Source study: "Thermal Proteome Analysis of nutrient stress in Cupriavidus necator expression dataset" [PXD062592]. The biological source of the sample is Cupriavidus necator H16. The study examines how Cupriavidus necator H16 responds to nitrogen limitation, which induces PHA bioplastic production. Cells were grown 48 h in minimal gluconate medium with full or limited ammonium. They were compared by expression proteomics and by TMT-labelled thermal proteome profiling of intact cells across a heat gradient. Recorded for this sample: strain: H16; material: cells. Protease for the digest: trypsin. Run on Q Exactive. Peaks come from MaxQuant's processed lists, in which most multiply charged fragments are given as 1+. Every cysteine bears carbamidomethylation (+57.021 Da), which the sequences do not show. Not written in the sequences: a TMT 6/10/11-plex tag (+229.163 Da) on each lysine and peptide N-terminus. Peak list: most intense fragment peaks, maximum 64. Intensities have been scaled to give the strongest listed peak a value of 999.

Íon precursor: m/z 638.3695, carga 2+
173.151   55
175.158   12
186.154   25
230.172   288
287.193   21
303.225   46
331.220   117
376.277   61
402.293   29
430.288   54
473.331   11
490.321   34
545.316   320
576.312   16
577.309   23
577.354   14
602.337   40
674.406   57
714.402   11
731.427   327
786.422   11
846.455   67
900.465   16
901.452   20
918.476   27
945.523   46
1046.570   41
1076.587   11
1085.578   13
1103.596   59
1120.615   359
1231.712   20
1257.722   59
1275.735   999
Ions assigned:
1275.735: precursor
731.427: y5
545.316: b3
230.172: tag ion
331.220: b1
846.455: y6
376.277: y1
674.406: y4
430.288: b2
945.523: y7
303.225: a1
602.337: b4
490.321: y2
402.293: a2
900.465: b7
577.354: y3
786.422: b6
714.402: y5-17
Peptide matches:
- TVDGPSNK (confidence 99%)
Molecular formula: C49[13C]8H96N12[15N]2O18; Calculated monoisotopic mass: 1274.7236 Da; Bonds covered: 7 of 7; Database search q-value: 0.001; Protein's organism: Cupriavidus necator